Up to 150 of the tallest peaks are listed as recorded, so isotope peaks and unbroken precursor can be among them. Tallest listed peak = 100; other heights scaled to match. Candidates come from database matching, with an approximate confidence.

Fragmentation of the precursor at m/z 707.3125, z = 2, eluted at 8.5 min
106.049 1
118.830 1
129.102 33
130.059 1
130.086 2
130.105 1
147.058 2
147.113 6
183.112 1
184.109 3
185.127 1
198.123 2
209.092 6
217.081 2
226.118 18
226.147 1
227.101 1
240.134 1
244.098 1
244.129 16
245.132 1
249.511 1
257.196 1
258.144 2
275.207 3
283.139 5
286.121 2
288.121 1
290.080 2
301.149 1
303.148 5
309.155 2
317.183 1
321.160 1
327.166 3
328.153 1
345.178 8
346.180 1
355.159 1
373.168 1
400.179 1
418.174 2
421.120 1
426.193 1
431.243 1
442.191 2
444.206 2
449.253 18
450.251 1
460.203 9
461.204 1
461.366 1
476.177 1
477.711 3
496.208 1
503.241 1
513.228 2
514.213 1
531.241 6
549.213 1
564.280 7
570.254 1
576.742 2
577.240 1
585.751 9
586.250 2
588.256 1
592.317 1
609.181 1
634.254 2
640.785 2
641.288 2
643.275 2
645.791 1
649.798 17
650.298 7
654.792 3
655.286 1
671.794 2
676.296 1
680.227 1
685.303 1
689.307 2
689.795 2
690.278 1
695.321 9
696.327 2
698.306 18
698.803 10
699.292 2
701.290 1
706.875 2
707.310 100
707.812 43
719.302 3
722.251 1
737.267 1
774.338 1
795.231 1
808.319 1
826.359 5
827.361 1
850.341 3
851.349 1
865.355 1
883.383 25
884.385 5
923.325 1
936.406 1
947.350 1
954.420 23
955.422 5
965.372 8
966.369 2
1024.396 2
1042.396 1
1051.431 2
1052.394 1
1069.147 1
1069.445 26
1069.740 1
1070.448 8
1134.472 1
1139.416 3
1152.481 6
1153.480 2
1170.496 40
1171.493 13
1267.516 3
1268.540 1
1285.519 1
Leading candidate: DKTDAGMMDC(pam)KK
Confidence: fairly high, 90%
Precursor error: +0.5 ppm | Matched intensity: 88% | Neutral mass: 1412.610 Da | Residues the ladder does not order: none
Fragment ions:
147.113,y1
275.207,y2
449.253,y3
564.280,y4
695.321,y5
826.359,y6
883.383,y7
442.191,y7(2+)
954.420,y8
477.711,y8(2+)
1069.445,y9
1170.496,y10
585.751,y10(2+)
649.798,y11(2+)
244.129,b2
345.178,b3
460.203,b4
531.241,b5
588.256,b6
719.302,b7
850.341,b8
965.372,b9
1139.416,b10
1267.516,b11
634.254,b11(2+)
129.102,y1-18
130.086,y1-17
257.196,y2-18
431.243,y3-18
936.406,y8-18
1051.431,y9-18
1152.481,y10-18
576.742,y10-18(2+)
641.288,y11-17(2+)
226.118,b2-18
227.101,b2-17
327.166,b3-18
328.153,b3-17
513.228,b5-18
514.213,b5-17
570.254,b6-18
286.121,b6-17(2+)
701.290,b7-18
947.350,b9-18
317.183,a3
503.241,a5
698.306,precursor-18(2+)
707.310,precursor(2+)
217.081,internal-TD
290.080,internal-DC(pam)
303.148,internal-C(pam)K
418.174,internal-DC(pam)K
421.120,internal-MDC(pam)
549.213,internal-MDC(pam)K
130.105,y1-18 13C
245.132,b2 13C
346.180,b3 13C
461.204,b4 13C
577.240,y10-18(2+) 13C
586.250,y10(2+) 13C
650.298,y11(2+) 13C
696.327,y5 13C
698.803,precursor-18(2+) 13C
707.812,precursor(2+) 13C
827.361,y6 13C
851.349,b8 13C
884.385,y7 13C
955.422,y8 13C
966.369,b9 13C
1070.448,y9 13C
1153.480,y10-18 13C
1171.493,y10 13C

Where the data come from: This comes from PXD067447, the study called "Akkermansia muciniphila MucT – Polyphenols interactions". The sample analysed here came from Akkermansia muciniphila ATCC BAA-835. Experimental condition: strain: MucT (ATCC BAA-835); material: cells; medium: basal medium; treatment: vehicle control; time: 21 h. The peptides come from proteins digested with trypsin. MS/MS on Orbitrap Exploris 480, fragmentation by HCD.